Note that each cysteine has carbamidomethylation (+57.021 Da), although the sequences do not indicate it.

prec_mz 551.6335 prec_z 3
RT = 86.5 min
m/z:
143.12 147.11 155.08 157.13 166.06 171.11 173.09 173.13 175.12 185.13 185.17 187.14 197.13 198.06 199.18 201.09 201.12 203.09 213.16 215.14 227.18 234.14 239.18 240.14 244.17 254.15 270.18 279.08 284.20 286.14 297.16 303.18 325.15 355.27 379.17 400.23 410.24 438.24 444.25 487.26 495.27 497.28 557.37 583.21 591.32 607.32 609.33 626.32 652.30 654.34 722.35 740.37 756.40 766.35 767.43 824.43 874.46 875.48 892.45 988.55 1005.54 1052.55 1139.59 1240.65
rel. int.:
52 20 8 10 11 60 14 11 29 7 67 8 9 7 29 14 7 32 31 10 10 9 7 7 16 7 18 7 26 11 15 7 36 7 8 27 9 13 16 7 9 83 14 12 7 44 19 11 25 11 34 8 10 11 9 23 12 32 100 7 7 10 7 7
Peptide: EAVITSN[Deamidated]GLLTDKYK
Confidence: possible, 60%
Competing matches: none of these [possible, 40%]
Identified fragments: 147.11 y1, 173.09 a2, 201.09 b2, 654.34 y5, 1052.55 y9, 767.43 y6, 1240.65 y11, 1139.59 y10

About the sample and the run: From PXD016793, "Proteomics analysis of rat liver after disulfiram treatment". Source organism: Rattus norvegicus. The sample: strain: Sprague-Dawley; material: liver; treatment: disulfiram; dose: 100 mg/kg body weight; medium: standard diet; time: 12 weeks. The protease here was trypsin. MS/MS on Q Exactive, fragmentation by HCD.